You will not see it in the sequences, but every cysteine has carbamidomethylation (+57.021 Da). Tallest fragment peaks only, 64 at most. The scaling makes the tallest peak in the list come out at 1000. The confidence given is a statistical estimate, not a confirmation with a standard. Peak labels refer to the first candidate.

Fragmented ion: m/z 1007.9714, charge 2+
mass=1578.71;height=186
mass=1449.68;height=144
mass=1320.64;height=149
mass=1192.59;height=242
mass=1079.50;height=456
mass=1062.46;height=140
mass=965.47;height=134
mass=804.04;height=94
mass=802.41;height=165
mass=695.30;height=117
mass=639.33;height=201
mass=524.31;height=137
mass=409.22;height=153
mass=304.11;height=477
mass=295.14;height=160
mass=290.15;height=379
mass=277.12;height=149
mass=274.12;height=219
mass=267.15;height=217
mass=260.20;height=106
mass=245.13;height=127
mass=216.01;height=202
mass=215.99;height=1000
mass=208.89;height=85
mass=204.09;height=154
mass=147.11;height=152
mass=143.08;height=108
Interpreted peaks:
mz,ion
147.11,y1 +K
260.20,y2 +I
524.31,y4 +TY
639.33,y5 +D
802.41,y6 +Y
965.47,y7 +Y
1079.50,y8 +N
1192.59,y9 +I
1320.64,y10 +Q
1449.68,y11 +E
1578.71,y12 +E
143.08,b2 +AA
290.15,b3 +F
695.30,b6 +FEE
1062.46,y8-NH3
267.15,int. FF-CO
277.12,int. FE
295.14,int. FF
Sequence: AAFFEEQINYYDTYIK
Estimated confidence: 0.99
Molecular formula: C96H131N19O29
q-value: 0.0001
From protein: IQ motif containing GTPase activating protein 2 (IQGAP2, A0AAA9TLU6)

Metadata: Species of origin: Bos taurus. Enzymatic digestion was performed using trypsin. Acquisition details: instrument Q Exactive HF, fragmentation HCD.